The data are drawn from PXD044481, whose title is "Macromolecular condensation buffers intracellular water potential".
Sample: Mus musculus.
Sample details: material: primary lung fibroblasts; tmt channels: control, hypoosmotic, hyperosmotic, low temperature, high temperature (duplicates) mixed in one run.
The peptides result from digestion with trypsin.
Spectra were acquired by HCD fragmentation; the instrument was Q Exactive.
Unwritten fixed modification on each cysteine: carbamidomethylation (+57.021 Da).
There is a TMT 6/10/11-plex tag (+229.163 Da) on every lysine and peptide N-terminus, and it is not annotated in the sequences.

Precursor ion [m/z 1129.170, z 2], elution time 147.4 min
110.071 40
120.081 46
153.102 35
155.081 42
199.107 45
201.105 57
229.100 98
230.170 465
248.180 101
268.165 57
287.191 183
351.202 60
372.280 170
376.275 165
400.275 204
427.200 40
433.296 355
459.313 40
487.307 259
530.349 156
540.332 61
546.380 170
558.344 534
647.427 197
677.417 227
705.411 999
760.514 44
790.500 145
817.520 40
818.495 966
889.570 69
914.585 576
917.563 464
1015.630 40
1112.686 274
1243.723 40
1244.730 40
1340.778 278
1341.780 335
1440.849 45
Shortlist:
1. GISAFLVPMPTPGLTLGK [almost certain]
Mods: only the fixed ones; Elemental formula: C100[13C]8H179N21[15N]2O26S; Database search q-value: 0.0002; Protein: Short-chain specific acyl-CoA dehydrogenase, mitochondrial (Acads, Q07417); Residues: 209-226; Taxon: Mus musculus
Ions assigned:
- y1, 376.275
- y2, 433.296
- y3, 546.380
- y4, 647.427
- y5, 760.514
- y7, 914.585
- y8, 1015.630
- y9, 1112.686
- y10, 1243.723
- y11, 1340.778
- b1, 287.191
- b2, 400.275
- b3, 487.307
- b4, 558.344
- b5, 705.411
- b6, 818.495
- b7, 917.563
- b4-H2O, 540.332
- a2, 372.280
- a3, 459.313
- a4, 530.349
- a5, 677.417
- a6, 790.500
- a7, 889.570
- int(PG), 155.081
- int(PT), 199.107
- int(PM-CO), 201.105
- int(PM), 229.100
- int(PGL), 268.165
- int(PMPT), 427.200
- immonium F, 120.081
- cleaved tag, 230.170
- y10 isotope, 1244.730
- y11 isotope, 1341.780